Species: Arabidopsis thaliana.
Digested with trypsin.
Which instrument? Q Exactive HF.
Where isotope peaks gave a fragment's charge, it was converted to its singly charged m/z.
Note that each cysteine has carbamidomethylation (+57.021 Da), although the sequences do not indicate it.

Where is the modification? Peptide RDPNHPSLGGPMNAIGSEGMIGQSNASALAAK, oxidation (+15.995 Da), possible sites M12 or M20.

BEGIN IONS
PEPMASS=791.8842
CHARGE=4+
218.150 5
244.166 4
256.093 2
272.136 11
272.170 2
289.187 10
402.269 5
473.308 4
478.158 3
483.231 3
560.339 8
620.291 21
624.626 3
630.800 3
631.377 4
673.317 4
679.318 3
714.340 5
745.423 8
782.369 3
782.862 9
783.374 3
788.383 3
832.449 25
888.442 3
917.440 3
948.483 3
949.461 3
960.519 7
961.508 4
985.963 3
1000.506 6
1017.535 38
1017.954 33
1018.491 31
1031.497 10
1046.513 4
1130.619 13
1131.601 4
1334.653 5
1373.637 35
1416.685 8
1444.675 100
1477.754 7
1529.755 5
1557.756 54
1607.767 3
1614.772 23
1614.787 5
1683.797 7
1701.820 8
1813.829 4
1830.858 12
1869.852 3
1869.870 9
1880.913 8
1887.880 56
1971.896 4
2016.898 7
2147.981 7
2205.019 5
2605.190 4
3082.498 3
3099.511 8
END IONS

Evidence: b14 at 1444.675, b15 at 1557.756 and b19 at 1887.880. Fits M20. Does not fit M12. M20 bears the modification, and the peptide is RDPNHPSLGGPMNAIGSEGM[Oxidation]IGQSNASALAAK.

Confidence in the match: 0.99
Peak annotations: 218.150 (y2); 272.136 (b2); 289.187 (y3); 402.269 (y4); 473.308 (y5); 483.231 (b4); 560.339 (y6); 620.291 (b5); 631.377 (y7); 745.423 (y8); 832.449 (y9); 960.519 (y10); 1000.506 (y11-NH3); 1017.535 (y11); 1017.954 (b20^2); 1031.497 (b10); 1130.619 (y12); 1373.637 (b13); 1416.685 (a14); 1444.675 (b14); 1529.755 (a15); 1557.756 (b15); 1607.767 (y17); 1614.787 (b16); 1683.797 (b17-H2O); 1701.820 (b17); 1813.829 (b18-NH3); 1830.858 (b18); 1869.870 (b19-H2O); 1887.880 (b19); 2016.898 (b20-H2O); 2147.981 (b21); 2205.019 (b22); 2605.190 (b26)